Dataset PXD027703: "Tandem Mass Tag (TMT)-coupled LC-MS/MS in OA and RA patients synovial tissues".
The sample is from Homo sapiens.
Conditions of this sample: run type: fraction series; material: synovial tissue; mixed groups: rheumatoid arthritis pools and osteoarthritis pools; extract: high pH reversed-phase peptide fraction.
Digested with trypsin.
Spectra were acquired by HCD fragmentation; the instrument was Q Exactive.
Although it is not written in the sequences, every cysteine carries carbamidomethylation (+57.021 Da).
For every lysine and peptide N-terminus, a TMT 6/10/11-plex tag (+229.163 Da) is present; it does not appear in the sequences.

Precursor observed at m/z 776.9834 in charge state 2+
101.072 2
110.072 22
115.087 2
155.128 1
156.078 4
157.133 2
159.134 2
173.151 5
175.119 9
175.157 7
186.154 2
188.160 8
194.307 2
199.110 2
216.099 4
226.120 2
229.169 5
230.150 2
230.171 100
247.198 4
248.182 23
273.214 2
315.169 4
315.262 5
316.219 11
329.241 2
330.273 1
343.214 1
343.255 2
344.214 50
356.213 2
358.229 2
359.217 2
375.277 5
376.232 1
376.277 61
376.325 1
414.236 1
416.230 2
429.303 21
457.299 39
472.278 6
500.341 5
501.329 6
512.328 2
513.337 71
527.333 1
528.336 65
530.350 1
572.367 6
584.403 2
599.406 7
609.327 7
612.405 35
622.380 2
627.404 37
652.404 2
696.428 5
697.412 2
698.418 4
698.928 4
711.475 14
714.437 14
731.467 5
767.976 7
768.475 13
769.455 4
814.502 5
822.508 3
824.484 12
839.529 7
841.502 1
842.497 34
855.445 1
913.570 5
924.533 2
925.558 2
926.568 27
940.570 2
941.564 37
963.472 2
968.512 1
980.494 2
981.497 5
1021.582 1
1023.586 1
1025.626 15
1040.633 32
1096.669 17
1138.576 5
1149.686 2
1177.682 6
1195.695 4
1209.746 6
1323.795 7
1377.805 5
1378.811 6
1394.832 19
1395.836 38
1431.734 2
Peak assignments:
m/z 101.072: imm. Q
m/z 110.072: imm. H
m/z 216.099: int SQ
m/z 230.171: cleaved tag
m/z 315.169: int VSQ
m/z 316.219: a1
m/z 344.214: b1
m/z 376.277: y1
m/z 414.236: int VSQV
m/z 429.303: a2
m/z 457.299: b2
m/z 500.341: a3
m/z 513.337: y2
m/z 528.336: b3
m/z 599.406: a4
m/z 612.405: y3
m/z 627.404: b4
m/z 696.428: b5-H2O
m/z 697.412: b5-NH3
m/z 711.475: y4
m/z 714.437: b5
m/z 767.976: prec-H2O++
m/z 768.475: prec-NH3++
m/z 814.502: a6
m/z 822.508: y5-NH3
m/z 824.484: b6-H2O
m/z 839.529: y5
m/z 842.497: b6
m/z 913.570: a7
m/z 924.533: b7-NH3
m/z 926.568: y6
m/z 941.564: b7
m/z 1025.626: y7
m/z 1040.633: b8
m/z 1096.669: y8
m/z 1177.682: b9
m/z 1209.746: y9
Candidates:
#1 NLAVSQVVHK	99%
Modifications: only the fixed ones
Molecular formula: C64[13C]8H123N17[15N]2O18
Calculated monoisotopic mass: 1551.9503 Da
Share of listed intensity explained: 75%
Protein match: Alpha-1-antichymotrypsin (SERPINA3, P01011)
Taxon: Homo sapiens
Order taken from the database: none